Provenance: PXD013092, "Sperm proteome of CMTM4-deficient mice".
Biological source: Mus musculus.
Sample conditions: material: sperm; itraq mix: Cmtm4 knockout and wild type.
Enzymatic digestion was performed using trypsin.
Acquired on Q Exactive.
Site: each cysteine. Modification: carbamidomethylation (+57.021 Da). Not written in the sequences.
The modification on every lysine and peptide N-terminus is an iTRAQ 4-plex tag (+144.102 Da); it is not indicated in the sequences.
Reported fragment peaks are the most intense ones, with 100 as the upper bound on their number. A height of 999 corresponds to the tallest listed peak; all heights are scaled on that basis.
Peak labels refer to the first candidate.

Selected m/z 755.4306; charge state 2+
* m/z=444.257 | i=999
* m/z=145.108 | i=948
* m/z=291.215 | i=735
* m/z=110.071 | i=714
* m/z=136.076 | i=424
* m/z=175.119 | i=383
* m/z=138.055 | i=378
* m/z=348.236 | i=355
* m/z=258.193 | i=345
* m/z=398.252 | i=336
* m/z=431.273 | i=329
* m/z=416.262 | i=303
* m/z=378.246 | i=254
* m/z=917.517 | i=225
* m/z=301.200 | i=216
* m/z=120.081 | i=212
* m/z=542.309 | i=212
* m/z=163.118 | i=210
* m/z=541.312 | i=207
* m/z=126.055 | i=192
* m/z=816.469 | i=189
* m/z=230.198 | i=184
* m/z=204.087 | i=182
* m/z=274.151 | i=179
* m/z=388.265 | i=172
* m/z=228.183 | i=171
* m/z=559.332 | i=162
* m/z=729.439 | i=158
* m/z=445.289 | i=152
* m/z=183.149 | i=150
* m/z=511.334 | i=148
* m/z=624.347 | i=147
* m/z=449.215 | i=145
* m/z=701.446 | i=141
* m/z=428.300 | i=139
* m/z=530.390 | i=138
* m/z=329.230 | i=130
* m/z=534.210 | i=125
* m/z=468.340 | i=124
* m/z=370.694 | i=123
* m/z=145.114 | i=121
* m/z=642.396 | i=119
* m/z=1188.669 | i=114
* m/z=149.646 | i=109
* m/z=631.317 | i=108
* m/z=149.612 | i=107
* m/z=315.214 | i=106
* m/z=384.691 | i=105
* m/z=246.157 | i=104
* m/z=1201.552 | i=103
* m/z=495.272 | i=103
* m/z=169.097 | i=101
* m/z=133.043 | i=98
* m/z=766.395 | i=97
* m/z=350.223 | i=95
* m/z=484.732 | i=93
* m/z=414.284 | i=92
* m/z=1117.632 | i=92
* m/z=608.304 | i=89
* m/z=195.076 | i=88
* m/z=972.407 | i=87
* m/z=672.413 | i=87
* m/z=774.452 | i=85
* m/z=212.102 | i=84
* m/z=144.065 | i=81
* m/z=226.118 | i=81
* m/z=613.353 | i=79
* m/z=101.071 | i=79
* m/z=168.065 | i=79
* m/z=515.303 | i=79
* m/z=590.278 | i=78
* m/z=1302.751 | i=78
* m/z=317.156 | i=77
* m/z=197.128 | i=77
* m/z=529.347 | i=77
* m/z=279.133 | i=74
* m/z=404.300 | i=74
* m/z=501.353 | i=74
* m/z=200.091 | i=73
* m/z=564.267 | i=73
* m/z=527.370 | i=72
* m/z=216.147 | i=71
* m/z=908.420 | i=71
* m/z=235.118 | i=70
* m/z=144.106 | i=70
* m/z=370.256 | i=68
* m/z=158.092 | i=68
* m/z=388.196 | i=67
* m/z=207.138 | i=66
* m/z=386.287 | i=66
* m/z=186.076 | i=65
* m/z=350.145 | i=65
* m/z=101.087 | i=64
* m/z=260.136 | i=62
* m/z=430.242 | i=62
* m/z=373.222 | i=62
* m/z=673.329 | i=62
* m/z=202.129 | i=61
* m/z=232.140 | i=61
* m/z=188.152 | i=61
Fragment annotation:
291.215: y1 +K
348.236: y2 +G
495.272: y3 +M(ox)
258.193: b1 +I
329.230: b2 +A
416.262: b3 +S
529.347: b4 +L
774.452: b7 +TSG
431.273: y3-64
559.332: y4-64
672.413: y5-64
729.439: y6-64
816.469: y7-64
917.517: y8-64
1117.632: y10-64
1188.669: y11-64
398.252: b3-18
511.334: b4-18
230.198: a1
388.265: a3
501.353: a4
101.071: Imm-Q
145.108: tag ion
Candidate peptides:
  IASLTSGLQM(ox)GK	confident
Theoretical neutral mass: 1508.8476 Da; Precursor mass error: -0.6 ppm; Intensity explained: 34%; Bond coverage: 8 of 11; Protein: Sodium/potassium-transporting ATPase subunit alpha-4 (Atp1a4, Q9WV27); Protein positions: 280-291